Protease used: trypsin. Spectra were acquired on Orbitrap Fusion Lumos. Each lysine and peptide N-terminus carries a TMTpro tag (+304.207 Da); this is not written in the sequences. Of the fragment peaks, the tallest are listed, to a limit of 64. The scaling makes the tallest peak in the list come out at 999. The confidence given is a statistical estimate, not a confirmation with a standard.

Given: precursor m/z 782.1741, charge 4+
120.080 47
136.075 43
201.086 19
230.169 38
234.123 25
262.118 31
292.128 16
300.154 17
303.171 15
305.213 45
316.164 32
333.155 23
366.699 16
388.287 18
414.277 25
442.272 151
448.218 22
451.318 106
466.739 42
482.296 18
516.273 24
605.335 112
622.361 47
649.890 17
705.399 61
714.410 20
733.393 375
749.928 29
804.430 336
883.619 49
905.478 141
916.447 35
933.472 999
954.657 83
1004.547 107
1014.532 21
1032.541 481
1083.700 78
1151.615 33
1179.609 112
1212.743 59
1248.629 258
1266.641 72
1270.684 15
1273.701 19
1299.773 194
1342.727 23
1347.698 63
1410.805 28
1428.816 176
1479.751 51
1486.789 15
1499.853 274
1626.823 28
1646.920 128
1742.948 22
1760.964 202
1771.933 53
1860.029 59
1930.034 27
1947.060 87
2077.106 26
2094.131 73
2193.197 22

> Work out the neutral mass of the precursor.
First m/z − 1.00728, then × 4: 3124.667 Da.

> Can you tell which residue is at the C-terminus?
Lysine, symbol K.

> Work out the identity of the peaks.
y1 +K 451.318, y2 +K 883.619, y3 +A 954.657, y4 +E 1083.700, y5 +E 1212.743, y6 +S 1299.773, y7 +E 1428.816, y8 +A 1499.853, y9 +F 1646.920, y10 +N 1760.964, y11 +V 1860.029, y12 +S 1947.060, y13 +F 2094.131, y14 +V 2193.197, b1 +H 442.272, b2 +Y 605.335, b2++ 303.171, b3 +Q 733.393, b4 +A 804.430, b5 +E 933.472, b6 +V 1032.541, b7 +F 1179.609, b8 +S 1266.641, b10 +VN 1479.751, b11 +F 1626.823, y7-H2O 1410.805, y10-H2O 1742.948, y12-NH3 1930.034, y13-NH3 2077.106, b5-NH3 916.447, b6-H2O 1014.532, b8-H2O 1248.629, b9-H2O 1347.698, a1 414.277, a3 705.399, a5 905.478, a6 1004.547, a7 1151.615, int(AE) 201.086, int(NF-CO) 234.123, int(NF) 262.118, int(YQ) 292.128, int(AEV) 300.154, int(NFA) 333.155, int(FSVN) 448.218, imm. F 120.080, imm. Y 136.075, whole tag 305.213

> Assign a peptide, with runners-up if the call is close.
HYQAEVFSVNFAESEEAKK
Assignment confidence: 0.99

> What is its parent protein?
Alpha-1-antitrypsin 1-1 (Serpina1a, P07758), residues 155 to 173 (not unique: other genes encoding it, 4).